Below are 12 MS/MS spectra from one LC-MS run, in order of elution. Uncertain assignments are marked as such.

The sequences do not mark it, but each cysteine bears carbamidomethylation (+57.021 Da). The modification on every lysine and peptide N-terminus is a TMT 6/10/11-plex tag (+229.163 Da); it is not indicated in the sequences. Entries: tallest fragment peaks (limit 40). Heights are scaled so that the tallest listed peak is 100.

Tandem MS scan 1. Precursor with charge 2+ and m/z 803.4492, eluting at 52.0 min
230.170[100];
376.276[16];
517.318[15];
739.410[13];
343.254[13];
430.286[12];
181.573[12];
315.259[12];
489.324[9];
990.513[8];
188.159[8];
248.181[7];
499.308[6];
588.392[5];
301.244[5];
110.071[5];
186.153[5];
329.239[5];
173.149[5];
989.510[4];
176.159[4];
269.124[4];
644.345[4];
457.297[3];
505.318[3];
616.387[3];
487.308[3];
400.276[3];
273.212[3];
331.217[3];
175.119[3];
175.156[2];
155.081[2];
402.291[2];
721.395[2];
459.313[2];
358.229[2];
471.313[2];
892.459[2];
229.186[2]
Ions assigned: 376.276 y1 +K, 505.318 y2 +E, 721.395 y4 +SE, 892.459 y6 +GN, 989.510 y7 +P, 343.254 b1 +I, 430.286 b2 +S, 517.318 b3 +S, 616.387 b4 +V, 487.308 y2-18, 499.308 b3-18, 315.259 a1, 402.291 a2, 489.324 a3, 588.392 a4, 269.124 int. PGN, 230.170 whole tag, 990.513 y7 iso1
What it could be: {"ISSVPGNSEEK selected as M+1": "secure, 99%"}
Chemical formula: C63[13C]8H119N15[15N]2O24
Matched intensity: 69%
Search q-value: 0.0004
From protein: G protein-activated inward rectifier potassium channel 1 (Kcnj3, P63250)

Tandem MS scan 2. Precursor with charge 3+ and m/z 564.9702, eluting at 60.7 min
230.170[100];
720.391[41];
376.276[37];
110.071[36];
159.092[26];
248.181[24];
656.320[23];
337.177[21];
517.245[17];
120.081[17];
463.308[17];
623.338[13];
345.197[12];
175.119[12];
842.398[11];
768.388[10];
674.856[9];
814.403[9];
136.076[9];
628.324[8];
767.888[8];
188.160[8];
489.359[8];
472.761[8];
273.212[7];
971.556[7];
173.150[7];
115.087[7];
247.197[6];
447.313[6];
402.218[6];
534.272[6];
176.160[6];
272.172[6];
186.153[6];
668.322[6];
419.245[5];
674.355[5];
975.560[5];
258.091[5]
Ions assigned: 376.276 y1 +K, 463.308 y2 +S, 623.338 y3 +C, 720.391 y4 +P, 674.355 y9^2+, 345.197 b1 +D, 402.218 b2 +G, 517.245 b3 +D, 337.177 b4^2+ +R, 656.320 b4-17, 842.398 b5-17, 159.092 immonium W, 230.170 whole tag, 674.856 y9^2+ iso1
What it could be: {"DGDRWIPCSK selected as M+1": "secure, 99%"}
Chemical formula: C68[13C]8H120N18[15N]2O21S
Matched intensity: 58%
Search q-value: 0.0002
From protein: Disintegrin and metalloproteinase domain-containing protein 23 (Adam23, Q9R1V7)

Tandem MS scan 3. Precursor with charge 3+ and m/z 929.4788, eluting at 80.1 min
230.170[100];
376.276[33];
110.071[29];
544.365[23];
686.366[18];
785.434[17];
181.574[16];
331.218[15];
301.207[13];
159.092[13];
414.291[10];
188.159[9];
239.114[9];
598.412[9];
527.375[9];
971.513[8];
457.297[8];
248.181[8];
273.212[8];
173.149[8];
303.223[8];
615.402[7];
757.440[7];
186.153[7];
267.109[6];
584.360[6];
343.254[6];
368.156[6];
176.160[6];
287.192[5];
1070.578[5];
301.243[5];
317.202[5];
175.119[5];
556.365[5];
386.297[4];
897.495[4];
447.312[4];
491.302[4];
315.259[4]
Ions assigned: 376.276 y1 +K, 447.312 y2 +A, 544.365 y3 +P, 615.402 y4 +A, 331.218 b1 +T, 686.366 b5, 785.434 b6 +V, 971.513 b7 +W, 1070.578 b8 +V, 303.223 a1, 757.440 a6, 368.156 int. THE, 110.071 immonium H, 159.092 immonium W, 230.170 whole tag
What it could be: {"TPSGNVWVTHEEM[Oxidation]ENLTAPAK selected as M+1": "probable, 85%", "none of these": "outside chance, 15%"}
Chemical formula: C116[13C]8H195N29[15N]2O39S
Matched intensity: 62%
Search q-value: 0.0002
From protein: Liprin-alpha-2 (Ppfia2, Q8BSS9)

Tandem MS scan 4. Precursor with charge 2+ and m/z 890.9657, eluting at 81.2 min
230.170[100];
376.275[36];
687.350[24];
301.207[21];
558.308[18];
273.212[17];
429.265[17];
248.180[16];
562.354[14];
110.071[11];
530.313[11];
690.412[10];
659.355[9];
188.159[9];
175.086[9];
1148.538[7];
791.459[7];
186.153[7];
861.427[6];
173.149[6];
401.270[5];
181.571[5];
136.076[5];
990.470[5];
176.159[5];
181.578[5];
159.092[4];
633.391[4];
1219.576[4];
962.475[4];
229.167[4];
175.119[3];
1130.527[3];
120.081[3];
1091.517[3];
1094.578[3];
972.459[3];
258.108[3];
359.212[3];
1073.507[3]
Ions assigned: 376.275 y1 +K, 562.354 y2 +W, 633.391 y3 +A, 690.412 y4 +G, 791.459 y5 +T, 1094.578 y7 +W[Oxidation]T, 301.207 b1 +A, 429.265 b2 +Q, 558.308 b3 +E, 687.350 b4 +E, 990.470 b6 +W[Oxidation]T, 1091.517 b7 +T, 1148.538 b8 +G, 1219.576 b9 +A, 972.459 b6-18, 1073.507 b7-18, 1130.527 b8-18, 273.212 a1, 401.270 a2, 530.313 a3, 659.355 a4, 962.475 a6, 258.108 int. QE, 159.092 immonium W, 230.170 whole tag
What it could be: {"AQEEW[Oxidation]TTGAWK": "favoured, 75%", "none of these": "outside chance, 25%"}

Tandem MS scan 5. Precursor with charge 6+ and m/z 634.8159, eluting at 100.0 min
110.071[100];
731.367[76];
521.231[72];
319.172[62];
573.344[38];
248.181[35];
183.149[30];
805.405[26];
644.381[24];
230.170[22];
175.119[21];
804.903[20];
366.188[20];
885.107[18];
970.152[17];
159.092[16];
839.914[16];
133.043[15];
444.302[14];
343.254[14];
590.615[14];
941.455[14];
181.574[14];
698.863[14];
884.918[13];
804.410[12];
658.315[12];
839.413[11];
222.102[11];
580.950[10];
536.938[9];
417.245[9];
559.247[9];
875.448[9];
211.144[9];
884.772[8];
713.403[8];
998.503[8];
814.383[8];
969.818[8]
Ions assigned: 175.119 y1 +R, 319.172 y3 +GS, 521.231 y5 +SD, 731.367 y7 +PL, 366.188 y7^2+, 343.254 b1 +L, 444.302 b2 +T, 573.344 b3 +E, 644.381 b4 +A, 804.410 b5 +C, 875.448 b6 +A, 698.863 b10^2+, 804.903 b12^2+ +PD, 536.938 b12^3+, 884.918 b13^2+ +C, 941.455 b14^2+ +L, 884.772 b21^3+, 183.149 int. PL-28, 211.144 int. PL, 110.071 immonium H, 133.043 immonium C(cam), 159.092 immonium W, 230.170 whole tag, 805.405 b12^2+ iso1, 885.107 b21^3+ iso1
What it could be: {"LTEACAHLRDPDCLLVATDRDPWHPLSDGSR selected as M+1": "secure, 99%"}
Chemical formula: C159[13C]4H257N48[15N]O52S2
Matched intensity: 78%
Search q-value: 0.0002
From protein: Chronophin (Pdxp, P60487)

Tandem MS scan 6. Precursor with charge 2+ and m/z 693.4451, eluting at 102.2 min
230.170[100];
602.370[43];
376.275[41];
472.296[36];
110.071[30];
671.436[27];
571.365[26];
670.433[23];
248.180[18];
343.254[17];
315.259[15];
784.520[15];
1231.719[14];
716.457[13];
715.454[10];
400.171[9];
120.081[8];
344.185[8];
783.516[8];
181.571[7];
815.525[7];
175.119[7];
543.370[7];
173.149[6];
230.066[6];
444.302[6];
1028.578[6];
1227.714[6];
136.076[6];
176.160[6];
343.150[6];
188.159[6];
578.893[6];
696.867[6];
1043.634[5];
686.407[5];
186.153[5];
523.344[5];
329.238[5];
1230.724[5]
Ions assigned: 376.275 y1 +K, 602.370 y3 +PE, 715.454 y4 +L, 343.254 b1 +I, 472.296 b2 +E, 571.365 b3 +V, 670.433 b4 +V, 783.516 b5 +L, 315.259 a1, 444.302 a2, 543.370 a3, 230.170 whole tag, 671.436 b4 iso1, 716.457 y4 iso1, 784.520 b5 iso1
What it could be: {"IEVVLPEK selected as M+1": "secure, 99%"}
Chemical formula: C59[13C]8H115N11[15N]2O17
Matched intensity: 66%
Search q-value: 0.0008
From protein: Apoptosis-inducing factor 3 (Aifm3, Q3TY86)

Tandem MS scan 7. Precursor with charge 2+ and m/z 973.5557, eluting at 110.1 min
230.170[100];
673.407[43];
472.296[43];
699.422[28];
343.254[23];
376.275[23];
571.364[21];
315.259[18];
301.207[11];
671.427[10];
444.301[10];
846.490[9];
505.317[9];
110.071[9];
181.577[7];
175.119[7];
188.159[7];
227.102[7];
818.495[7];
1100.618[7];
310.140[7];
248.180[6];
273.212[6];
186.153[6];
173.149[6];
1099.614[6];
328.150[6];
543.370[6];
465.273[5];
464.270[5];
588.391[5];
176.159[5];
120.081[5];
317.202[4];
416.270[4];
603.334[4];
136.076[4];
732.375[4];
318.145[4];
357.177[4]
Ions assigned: 376.275 y1 +K, 505.317 y2 +E, 673.407 y4 +PA, 1099.614 y8, 343.254 b1 +I, 472.296 b2 +E, 571.364 b3 +V, 699.422 b4 +Q, 846.490 b5 +F, 315.259 a1, 444.301 a2, 543.370 a3, 671.427 a4, 818.495 a5, 227.102 int. PE, 310.140 int. PET-18, 328.150 int. PET, 357.177 int. EVQ, 120.081 immonium F, 230.170 whole tag, 1100.618 y8 iso1
What it could be: {"IEVQFPETVPAEK selected as M+1": "secure, 99%"}
Chemical formula: C84[13C]8H147N17[15N]2O26
Matched intensity: 78%
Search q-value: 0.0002
From protein: Contactin-4 (Cntn4, Q69Z26)

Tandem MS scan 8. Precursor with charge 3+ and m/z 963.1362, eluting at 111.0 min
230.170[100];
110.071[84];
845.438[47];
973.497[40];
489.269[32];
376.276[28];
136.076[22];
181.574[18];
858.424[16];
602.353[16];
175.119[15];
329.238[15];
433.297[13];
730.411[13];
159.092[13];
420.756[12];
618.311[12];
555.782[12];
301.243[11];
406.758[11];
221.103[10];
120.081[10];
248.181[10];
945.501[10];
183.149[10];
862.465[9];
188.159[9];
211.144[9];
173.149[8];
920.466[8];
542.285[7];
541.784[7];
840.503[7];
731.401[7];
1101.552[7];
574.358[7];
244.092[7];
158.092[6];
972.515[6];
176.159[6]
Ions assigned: 175.119 y1 +R, 858.424 y8, 329.238 b1 +V, 489.269 b2 +C, 602.353 b3 +L, 730.411 b4 +Q, 845.438 b5 +D, 973.497 b6 +Q, 555.782 b7^2+ +H, 158.092 y1-17, 301.243 a1, 574.358 a3, 945.501 a6, 183.149 int. LP-28, 211.144 int. LP, 244.092 int. QD, 110.071 immonium H, 136.076 immonium Y, 230.170 whole tag
What it could be: {"VCLQDQHYYSYVELPLACQGGR selected as M+2": "probable, 90%"}
Chemical formula: C124[13C]4H194N33[15N]O38S2
Matched intensity: 68%
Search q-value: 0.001
From protein: Plexin-B1 (Plxnb1, Q8CJH3)

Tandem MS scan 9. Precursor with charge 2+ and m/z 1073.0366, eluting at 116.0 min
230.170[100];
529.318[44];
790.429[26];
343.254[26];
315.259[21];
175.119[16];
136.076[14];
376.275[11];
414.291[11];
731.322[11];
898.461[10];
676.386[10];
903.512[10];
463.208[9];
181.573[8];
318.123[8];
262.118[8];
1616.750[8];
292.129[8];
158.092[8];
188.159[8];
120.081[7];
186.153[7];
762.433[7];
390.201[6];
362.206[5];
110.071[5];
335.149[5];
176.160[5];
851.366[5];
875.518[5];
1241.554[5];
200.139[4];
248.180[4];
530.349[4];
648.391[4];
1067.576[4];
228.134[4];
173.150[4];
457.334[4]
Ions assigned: 175.119 y1 +R, 335.149 y2 +C, 463.208 y3 +Q, 851.366 y7, 1241.554 y10 +YQV, 343.254 b1 +L, 414.291 b2 +A, 529.318 b3 +D, 676.386 b4 +F, 790.429 b5 +N, 903.512 b6 +I, 158.092 y1-17, 318.123 y2-17, 315.259 a1, 648.391 a4, 762.433 a5, 875.518 a6, 200.139 int. NI-28, 228.134 int. NI, 262.118 int. FN, 292.129 int. YQ, 120.081 immonium F, 136.076 immonium Y, 230.170 whole tag
What it could be: {"LADFNIYQVSTAEQCR selected as M+1": "secure, 99%"}
Chemical formula: C90[13C]4H147N24[15N]O30S
Matched intensity: 78%
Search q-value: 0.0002
From protein: Bridge-like lipid transfer protein family member 3B (Bltp3b, A2RSJ4)

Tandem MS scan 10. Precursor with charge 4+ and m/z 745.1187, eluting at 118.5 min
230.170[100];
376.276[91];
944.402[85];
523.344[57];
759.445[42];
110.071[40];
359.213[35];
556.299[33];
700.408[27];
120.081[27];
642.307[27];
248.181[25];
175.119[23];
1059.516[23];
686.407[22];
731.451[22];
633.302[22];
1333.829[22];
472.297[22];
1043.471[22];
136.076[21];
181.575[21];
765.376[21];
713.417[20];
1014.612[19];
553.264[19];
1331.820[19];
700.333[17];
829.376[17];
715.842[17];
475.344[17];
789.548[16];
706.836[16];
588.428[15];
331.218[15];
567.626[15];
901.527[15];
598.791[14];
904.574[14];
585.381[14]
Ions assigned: 175.119 y1 +R, 556.299 y4 +PFH, 1059.516 b8, 598.791 b9^2+ +H, 642.307 b10^2+ +S, 715.842 b11^2+ +F, 765.376 b12^2+ +V, 633.302 b10-18^2+, 706.836 b11-18^2+, 110.071 immonium H, 120.081 immonium F, 230.170 whole tag
What it could be: {"VVESGDQDHSFVFNIM[Oxidation]EIQPFHR selected as M+1": "favoured, 80%", "none of these": "outside chance, 20%"}

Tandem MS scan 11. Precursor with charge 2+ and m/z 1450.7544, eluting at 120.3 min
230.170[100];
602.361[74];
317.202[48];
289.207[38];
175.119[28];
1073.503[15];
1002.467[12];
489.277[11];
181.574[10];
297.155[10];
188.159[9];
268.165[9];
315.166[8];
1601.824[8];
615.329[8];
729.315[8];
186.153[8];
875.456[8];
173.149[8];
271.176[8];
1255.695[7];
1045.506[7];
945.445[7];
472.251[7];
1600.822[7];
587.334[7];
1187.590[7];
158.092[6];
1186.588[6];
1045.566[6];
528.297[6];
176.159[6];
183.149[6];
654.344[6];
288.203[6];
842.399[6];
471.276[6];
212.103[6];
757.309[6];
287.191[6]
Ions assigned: 175.119 y1 +R, 288.203 y2 +I, 489.277 y5 +GGS, 602.361 y6 +I, 875.456 y9 +GTD, 1045.566 y11 +GL, 1255.695 y13 +PL, 1600.822 y18, 317.202 b1 +S, 471.276 b3 +PG, 528.297 b4 +G, 615.329 b5 +S, 945.445 b9, 1002.467 b10 +G, 1073.503 b11 +A, 1186.588 b12 +L, 158.092 y1-17, 271.176 y2-17, 472.251 y5-17, 289.207 a1, 587.334 a5, 1045.506 a11, 212.103 int. PGG, 268.165 int. PLG, 315.166 int. IGSG, 230.170 whole tag, 1187.590 b12 iso1, 1601.824 y18 iso1
What it could be: {"SPGGSSGGEGALIGSGGSPLGLGTDIGGSIR selected as M+1": "secure, 99%"}
Chemical formula: C118[13C]4H204N35[15N]O45
Matched intensity: 84%
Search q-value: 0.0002
From protein: Fatty-acid amide hydrolase 1 (Faah, O08914)

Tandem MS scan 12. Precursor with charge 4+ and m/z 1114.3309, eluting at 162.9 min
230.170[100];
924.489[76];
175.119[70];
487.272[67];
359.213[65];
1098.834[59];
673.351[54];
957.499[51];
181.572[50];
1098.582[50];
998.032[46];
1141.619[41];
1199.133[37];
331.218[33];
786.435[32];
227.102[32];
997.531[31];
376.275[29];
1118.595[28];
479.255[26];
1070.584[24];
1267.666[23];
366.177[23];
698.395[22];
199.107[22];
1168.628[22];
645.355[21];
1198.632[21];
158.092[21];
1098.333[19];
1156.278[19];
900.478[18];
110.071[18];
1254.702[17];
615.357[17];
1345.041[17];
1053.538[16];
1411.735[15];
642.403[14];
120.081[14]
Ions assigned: 175.119 y1 +R, 615.357 y6, 359.213 b1 +E, 487.272 b2 +Q, 673.351 b3 +W, 786.435 b4 +L, 900.478 b5 +N, 957.499 b6 +G, 1070.584 b7 +L, 1141.619 b8 +A, 1254.702 b9 +L, 997.531 b15^2+, 1118.595 b17^2+ +LE, 158.092 y1-17, 698.395 y7-64, 924.489 y9-64, 1053.538 y10-64, 1267.666 y12-64, 331.218 a1, 645.355 a3, 199.107 int. PE-28, 227.102 int. PE, 120.081 immonium F, 230.170 whole tag, 998.032 b15^2+ iso1
What it could be: {"EQWLNGLALPERLEDLEVVQQRFETLEPEM[Oxidation]NALAAR selected as M+1": "probable, 85%", "EQWLNGLALPERLEDLEVVQQRFETLEP[Oxidation]EMNALAAR selected as M+1": "outside chance, 5%"}
Chemical formula: C193[13C]4H315N52[15N]O62S
Matched intensity: 69%
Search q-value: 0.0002
From protein: Spectrin beta chain (Sptbn2, Q68FG2)

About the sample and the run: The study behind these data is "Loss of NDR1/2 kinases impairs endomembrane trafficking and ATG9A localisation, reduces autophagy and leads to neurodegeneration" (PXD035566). Source species: Mus musculus. Hippocampus lysis, trypsin digestion, TMT 10-plex labelling, pooling, C18 cleanup, sequential TiO2/Fe-NTA phosphoenrichment (flow-through for total proteome), high-pH reversed-phase fractionation; DDA on Orbitrap Eclipse with HCD MS2 or SPS MS3. Sample details: strain: C57BL/6J background; material: hippocampus; time: postnatal day 20; extract: total proteome (phospho-enrichment flow-through), high-pH reversed-phase fraction; tmt mix: 5 control and 5 Ndr1/2 double knockout hippocampi; fraction: high-pH fraction 4. The peptides result from digestion with trypsin. The fragmentation method was HCD, and the measurements were made on Orbitrap Eclipse.